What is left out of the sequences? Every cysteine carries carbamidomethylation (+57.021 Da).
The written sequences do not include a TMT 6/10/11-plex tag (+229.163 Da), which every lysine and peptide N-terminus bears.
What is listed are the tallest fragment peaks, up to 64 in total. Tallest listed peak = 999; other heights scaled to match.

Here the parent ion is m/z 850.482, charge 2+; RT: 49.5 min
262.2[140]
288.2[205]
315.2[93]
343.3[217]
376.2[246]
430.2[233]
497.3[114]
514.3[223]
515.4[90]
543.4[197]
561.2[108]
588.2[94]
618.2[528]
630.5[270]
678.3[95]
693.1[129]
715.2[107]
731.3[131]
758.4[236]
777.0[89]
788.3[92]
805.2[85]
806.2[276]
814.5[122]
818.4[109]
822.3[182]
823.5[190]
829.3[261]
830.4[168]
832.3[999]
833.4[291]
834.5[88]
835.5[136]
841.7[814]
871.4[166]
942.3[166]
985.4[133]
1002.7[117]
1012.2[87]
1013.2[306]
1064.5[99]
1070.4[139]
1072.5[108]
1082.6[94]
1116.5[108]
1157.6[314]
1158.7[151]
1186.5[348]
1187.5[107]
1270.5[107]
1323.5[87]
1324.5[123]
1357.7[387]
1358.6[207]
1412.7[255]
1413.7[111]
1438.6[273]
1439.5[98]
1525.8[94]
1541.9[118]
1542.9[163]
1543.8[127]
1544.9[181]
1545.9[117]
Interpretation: LSLSQLNSNPELR
ID confidence: 0.99
Alternative assignments: none found
Modifications: only the fixed ones
Formula: C70[13C]4H127N20[15N]O24
Cleavages seen: 11 of 12
Protein: Prominin-1 (PROM1, O43490)
Protein's organism: Homo sapiens
Neutral mass: 1698.949 Da
Residues whose order the peaks leave open: P10-E11
Assigned peaks: 288.2 (y2), 315.2 (a1), 343.3 (b1), 430.2 (b2), 497.3 (y4-NH3), 514.3 (y4), 543.4 (b3), 630.5 (b4), 715.2 (y6), 758.4 (b5), 829.3 (y7), 830.4 (y7 iso1), 841.7 (prec-H2O²⁺), 871.4 (b6), 942.3 (y8), 985.4 (b7), 1072.5 (b8), 1157.6 (y10), 1158.7 (y10 iso1), 1186.5 (b9), 1187.5 (b9 iso1), 1357.7 (y12), 1358.6 (y12 iso1), 1412.7 (b11), 1413.7 (b11 iso1), 1525.8 (b12)

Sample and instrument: The sample analysed here came from Homo sapiens. Sample conditions: material: cells (streptavidin-enriched proximity-labeled proteins); genotype: doxycycline-inducible AT1R-APEX overexpression; extract: biotin-streptavidin enrichment; method: TMT multiplexed labeling, Orbitrap. The protease here was trypsin. Fragmentation: CID. Expect fragment mass errors of up to 0.5 m/z.